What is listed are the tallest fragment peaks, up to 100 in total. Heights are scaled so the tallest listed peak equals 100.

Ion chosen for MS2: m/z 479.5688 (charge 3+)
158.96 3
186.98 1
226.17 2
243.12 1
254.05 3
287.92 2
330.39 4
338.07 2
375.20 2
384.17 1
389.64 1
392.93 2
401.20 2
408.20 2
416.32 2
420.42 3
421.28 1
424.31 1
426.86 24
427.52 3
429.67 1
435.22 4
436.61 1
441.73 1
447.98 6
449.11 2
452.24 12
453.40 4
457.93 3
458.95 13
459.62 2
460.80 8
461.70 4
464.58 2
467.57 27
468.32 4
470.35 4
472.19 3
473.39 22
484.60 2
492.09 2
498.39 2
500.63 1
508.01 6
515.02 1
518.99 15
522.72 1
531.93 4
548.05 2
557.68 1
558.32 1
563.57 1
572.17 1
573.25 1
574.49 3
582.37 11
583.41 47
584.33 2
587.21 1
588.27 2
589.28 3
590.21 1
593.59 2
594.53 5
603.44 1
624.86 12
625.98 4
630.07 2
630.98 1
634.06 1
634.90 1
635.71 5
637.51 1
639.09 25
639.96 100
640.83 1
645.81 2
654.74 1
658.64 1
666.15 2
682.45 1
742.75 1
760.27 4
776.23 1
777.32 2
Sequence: GTLEDM[+15.9949]DAEAIKK
Posterior probability: 99%
Other contenders: none found
Molecular formula: C59H101N15O24S | Calculated mass: 1435.6865 Da | Explained intensity: 45% | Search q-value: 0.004 | Taxon: Acetobacterium wieringae | Order not shown by the fragments: G1-T2, D5-D7, E9-K13
Peak identities: 588.27 -> y5, 330.39 -> y6^2, 518.99 -> y9^2, 583.41 -> y10^2, 639.96 -> y11^2, 426.86 -> y11^3, 158.96 -> b2, 452.24 -> y8-18^2, 254.05 -> b3-18, 760.27 -> b7-18

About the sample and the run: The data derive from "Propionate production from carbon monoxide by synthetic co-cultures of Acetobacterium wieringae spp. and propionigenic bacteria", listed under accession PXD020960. Species in the dataset: Acetobacterium wieringae and Anaerotignum neopropionicum DSM 3847. Experimental condition: strain: Acetobacterium wieringae strain JM + Anaerotignum neopropionicum DSM 3847; material: cell pellet; treatment: carbon monoxide with 20 mM acetate; medium: basal medium with 1 mM formate, 0.1 g/L yeast extract, 20 mM acetate, CO/N2/CO2 (50:30:20) headspace; time: day 4; extract: SDS lysate, in-gel trypsin digest; fraction: gel slice 2. The peptides come from proteins digested with trypsin. The measurements used LTQ Orbitrap as the mass spectrometer and CID for fragmentation. Fragment m/z values are accurate only to about 0.5.